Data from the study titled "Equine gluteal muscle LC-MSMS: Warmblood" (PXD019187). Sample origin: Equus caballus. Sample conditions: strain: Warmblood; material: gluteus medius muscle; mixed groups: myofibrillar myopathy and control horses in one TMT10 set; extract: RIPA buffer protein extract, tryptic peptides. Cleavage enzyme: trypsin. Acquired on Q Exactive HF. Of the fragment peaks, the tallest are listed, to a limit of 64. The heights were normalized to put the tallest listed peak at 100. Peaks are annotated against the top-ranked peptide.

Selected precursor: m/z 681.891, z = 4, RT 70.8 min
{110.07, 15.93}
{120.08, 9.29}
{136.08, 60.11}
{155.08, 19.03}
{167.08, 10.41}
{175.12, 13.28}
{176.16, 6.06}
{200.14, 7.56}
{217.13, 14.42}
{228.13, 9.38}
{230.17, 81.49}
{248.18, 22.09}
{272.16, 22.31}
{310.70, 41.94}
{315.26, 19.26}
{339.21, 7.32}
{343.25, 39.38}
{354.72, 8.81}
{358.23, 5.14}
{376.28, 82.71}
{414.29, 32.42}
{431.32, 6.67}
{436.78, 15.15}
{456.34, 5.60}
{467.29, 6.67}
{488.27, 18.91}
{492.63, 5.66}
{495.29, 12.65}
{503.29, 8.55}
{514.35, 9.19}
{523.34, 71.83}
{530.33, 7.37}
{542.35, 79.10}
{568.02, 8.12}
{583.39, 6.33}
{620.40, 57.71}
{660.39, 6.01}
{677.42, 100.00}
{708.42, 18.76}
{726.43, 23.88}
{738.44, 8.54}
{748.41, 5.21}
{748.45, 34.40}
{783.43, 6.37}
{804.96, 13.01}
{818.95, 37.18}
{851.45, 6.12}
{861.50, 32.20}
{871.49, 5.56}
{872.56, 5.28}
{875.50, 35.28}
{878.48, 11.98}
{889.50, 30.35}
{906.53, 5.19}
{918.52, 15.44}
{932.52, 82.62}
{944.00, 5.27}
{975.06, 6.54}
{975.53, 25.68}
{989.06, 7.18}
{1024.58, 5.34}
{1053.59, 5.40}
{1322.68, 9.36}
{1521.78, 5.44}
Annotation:
* 677.42 = y(4)
* 376.28 = y(1)
* 932.52 = b(16)^2
* 230.17 = whole tag
* 542.35 = b(3)
* 523.34 = y(2)
* 136.08 = Imm-Y
* 620.40 = y(3)
* 310.70 = y(3)^2
* 343.25 = b(1)
* 818.95 = b(14)^2
* 875.50 = b(15)^2
* 748.45 = y(5)
* 414.29 = b(2)
* 861.50 = y(15)-NH3^2
* 889.50 = b(6)
* 726.43 = b(5)
* 272.16 = int. SAL
* 315.26 = a(1)
* 155.08 = int. GP
* 708.42 = b(5)-H2O
* 228.13 = int. LN
* 120.08 = Imm-F
* 514.35 = a(3)
* 200.14 = int. LN-CO
* 339.21 = y(4)^2
* 989.06 = b(17)^2
* 783.43 = b(13)^2
* 660.39 = y(4)-NH3
* 871.49 = b(6)-H2O
* 1024.58 = b(18)^2
Possible identities: {"(+229.16)-IAQPSYPPARPASALNLAGPFK(+229.16)": "firm"}
Mods: a TMT 6/10/11-plex tag on the N-terminus and a TMT 6/10/11-plex tag on K22; Monoisotopic mass: 2723.5529 Da; Explained intensity: 77%; Bond coverage: 14 of 21; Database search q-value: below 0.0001; Observed mass: 2723.535 Da